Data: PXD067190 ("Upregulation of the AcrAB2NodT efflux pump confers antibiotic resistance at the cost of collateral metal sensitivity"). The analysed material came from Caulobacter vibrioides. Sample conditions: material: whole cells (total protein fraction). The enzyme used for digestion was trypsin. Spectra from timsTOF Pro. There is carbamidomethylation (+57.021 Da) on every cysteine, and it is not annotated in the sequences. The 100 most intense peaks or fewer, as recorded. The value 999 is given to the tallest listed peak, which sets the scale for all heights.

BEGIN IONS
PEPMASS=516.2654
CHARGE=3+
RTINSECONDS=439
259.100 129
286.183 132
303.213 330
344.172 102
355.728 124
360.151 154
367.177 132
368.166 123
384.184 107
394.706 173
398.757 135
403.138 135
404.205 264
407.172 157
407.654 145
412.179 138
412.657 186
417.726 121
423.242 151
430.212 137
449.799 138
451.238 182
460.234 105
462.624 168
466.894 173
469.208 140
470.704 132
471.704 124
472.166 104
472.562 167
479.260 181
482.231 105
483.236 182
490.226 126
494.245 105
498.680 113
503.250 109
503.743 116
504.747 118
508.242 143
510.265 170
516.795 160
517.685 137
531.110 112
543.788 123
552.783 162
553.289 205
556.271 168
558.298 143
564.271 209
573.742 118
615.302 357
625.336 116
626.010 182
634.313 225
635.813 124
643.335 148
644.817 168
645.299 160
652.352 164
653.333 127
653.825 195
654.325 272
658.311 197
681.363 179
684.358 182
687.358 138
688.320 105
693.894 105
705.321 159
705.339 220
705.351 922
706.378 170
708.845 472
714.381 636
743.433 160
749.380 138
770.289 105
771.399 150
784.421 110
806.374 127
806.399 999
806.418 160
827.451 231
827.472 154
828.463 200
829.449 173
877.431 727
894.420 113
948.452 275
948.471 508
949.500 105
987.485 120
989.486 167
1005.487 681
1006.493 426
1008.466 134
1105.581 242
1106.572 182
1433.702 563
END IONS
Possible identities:
#1 IQSNVGAATADTDKR, probability 0.99
Calculated monoisotopic mass: 1545.7747 Da | Precursor mass error: -0.2 ppm | Intensity explained: 36% | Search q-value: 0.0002 | Observed mass: 1545.774 Da
Assigned peaks: 286.183 = y2-NH3, 303.213 = y2, 344.172 = y6-H2O++, 430.212 = y8-H2O++, 494.245 = y10-H2O++, 503.250 = y10++, 510.265 = parent-H2O+++, 552.783 = y11++, 553.289 = y11++ iso1, 634.313 = y5, 688.320 = y6-NH3, 705.351 = y6, 708.845 = y14-NH3++, 806.399 = y7, 877.431 = y8, 948.471 = y9, 987.485 = y10-H2O, 1005.487 = y10, 1006.493 = y10 iso1, 1433.702 = y14